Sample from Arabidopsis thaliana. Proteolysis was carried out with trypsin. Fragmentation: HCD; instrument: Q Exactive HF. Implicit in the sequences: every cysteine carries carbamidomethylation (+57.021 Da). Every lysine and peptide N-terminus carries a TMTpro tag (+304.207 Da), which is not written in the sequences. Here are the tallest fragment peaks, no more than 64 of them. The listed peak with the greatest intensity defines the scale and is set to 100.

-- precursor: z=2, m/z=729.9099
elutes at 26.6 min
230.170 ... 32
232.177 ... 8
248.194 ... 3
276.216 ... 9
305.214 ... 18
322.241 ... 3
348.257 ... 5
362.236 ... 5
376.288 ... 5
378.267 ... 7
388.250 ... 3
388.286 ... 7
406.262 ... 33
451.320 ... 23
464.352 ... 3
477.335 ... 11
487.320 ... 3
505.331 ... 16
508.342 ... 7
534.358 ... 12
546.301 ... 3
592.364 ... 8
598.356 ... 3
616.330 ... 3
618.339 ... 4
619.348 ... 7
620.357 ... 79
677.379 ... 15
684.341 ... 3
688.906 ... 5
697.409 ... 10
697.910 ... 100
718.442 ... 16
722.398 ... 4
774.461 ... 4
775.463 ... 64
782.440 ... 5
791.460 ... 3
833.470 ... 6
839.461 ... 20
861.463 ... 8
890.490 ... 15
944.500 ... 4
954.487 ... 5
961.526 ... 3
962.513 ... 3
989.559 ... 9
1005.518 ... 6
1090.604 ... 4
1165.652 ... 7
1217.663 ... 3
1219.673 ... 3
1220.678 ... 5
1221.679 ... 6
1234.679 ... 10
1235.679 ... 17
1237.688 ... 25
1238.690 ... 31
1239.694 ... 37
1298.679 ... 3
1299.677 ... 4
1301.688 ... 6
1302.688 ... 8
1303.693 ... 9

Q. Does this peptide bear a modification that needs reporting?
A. Yes. Reportable: oxidation on M7.

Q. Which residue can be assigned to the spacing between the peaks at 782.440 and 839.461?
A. Gap of 57.021 observed, consistent with residue mass 57.021 for glycine (G).

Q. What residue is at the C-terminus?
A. It is lysine (K).

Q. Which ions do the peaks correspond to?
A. 451.320 -> y1 +K; 598.356 -> y2 +M(+15.99); 782.440 -> y4 +PS; 839.461 -> y5 +G; 954.487 -> y6 +D; 406.262 -> b1 +T; 505.331 -> b2 +V; 620.357 -> b3 +D; 677.379 -> b4 +G; 861.463 -> b6 +PS; 534.358 -> y2-CH4SO; 718.442 -> y4-CH4SO; 775.463 -> y5-CH4SO; 890.490 -> y6-CH4SO; 989.559 -> y7-CH4SO; 487.320 -> b2-H2O; 944.500 -> b7-CH4SO; 378.267 -> a1; 477.335 -> a2; 592.364 -> a3; 833.470 -> a6; 697.910 -> precursor-CH4SO++; 305.214 -> intact tag

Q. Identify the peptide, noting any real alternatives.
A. TVDGPSM(+15.99)K
Estimated probability: 99%

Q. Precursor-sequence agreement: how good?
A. The theoretical value, m/z 729.9095, yields a relative error of +0.5 ppm.